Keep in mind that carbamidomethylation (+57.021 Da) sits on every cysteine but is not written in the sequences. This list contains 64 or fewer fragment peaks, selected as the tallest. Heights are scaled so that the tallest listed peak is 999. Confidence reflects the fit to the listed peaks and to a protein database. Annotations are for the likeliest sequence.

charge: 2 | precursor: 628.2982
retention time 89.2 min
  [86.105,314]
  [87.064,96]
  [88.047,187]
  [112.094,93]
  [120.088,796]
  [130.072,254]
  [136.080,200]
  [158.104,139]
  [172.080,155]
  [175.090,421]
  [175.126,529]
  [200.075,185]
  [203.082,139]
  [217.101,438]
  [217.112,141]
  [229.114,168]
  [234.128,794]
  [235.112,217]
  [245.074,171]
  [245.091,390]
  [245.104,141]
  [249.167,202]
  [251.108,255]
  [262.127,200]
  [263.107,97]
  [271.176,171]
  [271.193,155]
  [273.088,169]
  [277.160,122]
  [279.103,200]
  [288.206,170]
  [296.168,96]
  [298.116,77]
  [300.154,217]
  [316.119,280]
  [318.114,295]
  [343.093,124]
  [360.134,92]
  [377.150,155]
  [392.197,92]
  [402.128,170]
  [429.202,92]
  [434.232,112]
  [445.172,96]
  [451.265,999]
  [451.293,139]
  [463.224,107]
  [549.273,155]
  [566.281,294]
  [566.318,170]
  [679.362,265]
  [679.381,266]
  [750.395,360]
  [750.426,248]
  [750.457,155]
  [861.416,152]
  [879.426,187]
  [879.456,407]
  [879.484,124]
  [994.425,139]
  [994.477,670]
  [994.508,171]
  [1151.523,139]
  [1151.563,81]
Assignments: 175.126 [y1]; 288.206 [y2]; 451.265 [y3]; 566.281 [y4]; 679.381 [y5]; 750.426 [y6]; 879.456 [y7]; 994.477 [y8]; 262.127 [b2]; 377.150 [b3]; 271.176 [y2-NH3]; 434.232 [y3-NH3]; 549.273 [y4-NH3]; 861.416 [y7-H2O]; 245.091 [b2-NH3]; 360.134 [b3-NH3]; 234.128 [a2]; 300.154 [internal AID]; 316.119 [internal DEA]; 429.202 [internal DEAI]; 463.224 [internal AIDY]
Putative IDs:
- NFDEAIDYIR (almost certain, 99%)
Elemental formula: C56H82N14O19; Calculated monoisotopic mass: 1254.5881 Da; Precursor error: -4.9 ppm; Matched intensity: 44%; Bond coverage: 8 of 9; Measured neutral mass: 1254.582 Da; Order not fixed by the main ion series: N1-F2

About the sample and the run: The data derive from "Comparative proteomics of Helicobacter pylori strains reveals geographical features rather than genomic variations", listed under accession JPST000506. Experimental condition: organism: Helicobacter pylori. Digestion protease: trypsin.